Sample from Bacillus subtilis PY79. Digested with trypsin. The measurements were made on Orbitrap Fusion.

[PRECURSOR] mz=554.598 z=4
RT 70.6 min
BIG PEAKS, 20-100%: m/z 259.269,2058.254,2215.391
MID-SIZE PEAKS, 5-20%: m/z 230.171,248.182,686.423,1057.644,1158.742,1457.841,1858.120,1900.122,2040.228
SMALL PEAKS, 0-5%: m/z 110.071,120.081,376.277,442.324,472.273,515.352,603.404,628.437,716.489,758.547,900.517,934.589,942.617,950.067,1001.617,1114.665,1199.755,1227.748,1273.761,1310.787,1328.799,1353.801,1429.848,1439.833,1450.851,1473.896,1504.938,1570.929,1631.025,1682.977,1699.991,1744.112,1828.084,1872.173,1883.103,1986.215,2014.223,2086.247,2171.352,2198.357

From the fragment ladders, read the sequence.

Neutral mass 2214.363 Da (precursor m/z 554.598, 4+).

y-ion series, C-terminus onward, starting at 19.018 (water plus a proton):
y1 376.277: +357.259 = K(+229.16)
y ion 758.547: +382.270 = a gap of unknown composition
y ion 1158.742: +400.195 = a gap of unknown composition
y ion 1273.761: +115.019 = D
y ion 1631.025: +357.264 = K(+229.16)
y ion 1744.112: +113.087 = L/I
y ion 1872.173: +128.061 = Q
MH+ - last y ion: 343.20 = N with the terminal +229.16

b series, read from the N-terminus, beginning at a proton (1.007):
b2 472.273: +471.266 = a gap that may be N + Q, after taking off the terminal +229.16 (this step gives no order)
b4 942.617: +470.344 = a gap that may be K(+229.16) + L/I (this step gives no order)
b5 1057.644: +115.027 = D
b6 1114.665: +57.021 = G
b7 1227.748: +113.083 = L/I
b8 1328.799: +101.051 = T
b9 1457.841: +129.042 = E
b10 1570.929: +113.088 = L/I
Going from the last b ion to the whole peptide (MH+ minus water): 626.43 = a gap of unknown composition

b 1570.929 plus y 376.277 differs from the neutral mass plus two protons by 269.17 = a gap that may be L/I + R (this step gives no order)

Combined: [TMT6plex]-NQLK[TMT6plex]DGLTEL[gap 269.17]K[TMT6plex]. These steps give only the mass of each gap. Read L as L or I.

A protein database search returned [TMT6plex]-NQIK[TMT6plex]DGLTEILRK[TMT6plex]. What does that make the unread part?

269.17: LR, 269.185 by calculation
Its calculated mass is 2214.367 Da, and the precursor gives 2214.363.

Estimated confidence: near certain
Identified fragments: precursor at 2215.391 | cleaved tag at 230.171 | y8 at 1158.742 | b9 at 1457.841 | b5 at 1057.644 | y1 at 376.277 | y4 at 758.547 | b7 at 1227.748 | b6 at 1114.665 | y3-NH3 at 628.437 | b8 at 1328.799 | a9 at 1429.848 | b8-H2O at 1310.787 | y2-NH3 at 515.352 | y10 at 1631.025 | b10 at 1570.929 | y9 at 1273.761 | y12 at 1872.173 | a7 at 1199.755 | y11 at 1744.112 | b9-H2O at 1439.833 | b2 at 472.273 | b4 at 942.617